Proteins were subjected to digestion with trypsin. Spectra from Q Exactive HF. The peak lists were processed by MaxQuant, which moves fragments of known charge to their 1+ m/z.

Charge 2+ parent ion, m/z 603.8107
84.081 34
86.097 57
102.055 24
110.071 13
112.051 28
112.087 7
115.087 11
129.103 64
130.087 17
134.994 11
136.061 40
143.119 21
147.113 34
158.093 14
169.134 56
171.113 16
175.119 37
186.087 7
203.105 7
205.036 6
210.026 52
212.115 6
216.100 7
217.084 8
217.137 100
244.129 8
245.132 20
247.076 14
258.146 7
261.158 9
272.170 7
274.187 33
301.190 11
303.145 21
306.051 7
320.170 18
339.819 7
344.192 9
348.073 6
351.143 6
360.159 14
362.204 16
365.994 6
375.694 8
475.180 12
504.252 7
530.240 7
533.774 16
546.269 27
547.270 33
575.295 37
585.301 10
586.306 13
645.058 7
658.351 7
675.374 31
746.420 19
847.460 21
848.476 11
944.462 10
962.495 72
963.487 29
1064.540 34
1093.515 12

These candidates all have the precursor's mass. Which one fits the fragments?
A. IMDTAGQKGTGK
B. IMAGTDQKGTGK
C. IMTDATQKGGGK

It's A: IMDTAGQKGTGK. Matching b and y ions: 10 for A, 6 for B and 8 for C.

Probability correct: 98%
Explained peaks:
| m/z | ion |
|---|---|
| 147.113 | y1 |
| 362.204 | y4 |
| 675.374 | y7 |
| 746.420 | y8 |
| 847.460 | y9 |
| 962.495 | y10 |
| 1093.515 | y11 |
| 547.270 | y11(2+) |
| 245.132 | b2 |
| 360.159 | b3 |
| 129.103 | y1-H2O |
| 130.087 | y1-NH3 |
| 344.192 | y4-H2O |
| 658.351 | y7-NH3 |
| 944.462 | y10-H2O |
| 217.137 | a2 |
| 216.100 | internal-GTG |
| 84.081 | K-NH3 immonium |
| 86.097 | L/I immonium |